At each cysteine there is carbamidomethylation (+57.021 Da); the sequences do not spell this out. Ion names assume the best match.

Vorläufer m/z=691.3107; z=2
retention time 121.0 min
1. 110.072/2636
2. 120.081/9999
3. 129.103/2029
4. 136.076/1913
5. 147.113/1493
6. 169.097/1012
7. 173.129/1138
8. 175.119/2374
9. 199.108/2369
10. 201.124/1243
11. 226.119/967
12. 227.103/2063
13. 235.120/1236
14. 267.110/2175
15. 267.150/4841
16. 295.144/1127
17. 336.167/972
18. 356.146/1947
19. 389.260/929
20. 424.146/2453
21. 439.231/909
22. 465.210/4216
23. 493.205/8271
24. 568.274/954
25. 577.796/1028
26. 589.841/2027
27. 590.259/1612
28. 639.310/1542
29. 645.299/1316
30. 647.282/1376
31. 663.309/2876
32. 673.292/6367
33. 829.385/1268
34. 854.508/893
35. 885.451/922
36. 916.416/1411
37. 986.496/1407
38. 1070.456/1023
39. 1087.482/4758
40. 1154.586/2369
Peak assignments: 175.119 is y1; 439.231 is y3; 568.274 is y4; 639.310 is y5; 829.385 is y6; 916.416 is y7; 1087.482 is y9; 295.144 is b2; 1070.456 is y9-NH3; 267.150 is a2; 120.081 is immonium F; 136.076 is immonium Y
Best candidate: FFGNSW(+3.99)AETYR, 90%
Modified residues: oxidation to kynurenine on W6; Chemical formula: C64H84N16O19; Precursor error: -2.2 ppm; Intensity explained: 35%; Backbone bonds with an ion: 7 of 10; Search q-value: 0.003; Measured neutral mass: 1380.607 Da

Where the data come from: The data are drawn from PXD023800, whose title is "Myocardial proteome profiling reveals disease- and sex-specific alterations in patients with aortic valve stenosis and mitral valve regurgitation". Material from Homo sapiens was analysed. Conditions of this sample: run type: pooled QC; method: Q Exactive HF-X, label-free data-dependent acquisition, unfractionated. Protease: trypsin. Precursor fragmentation: HCD.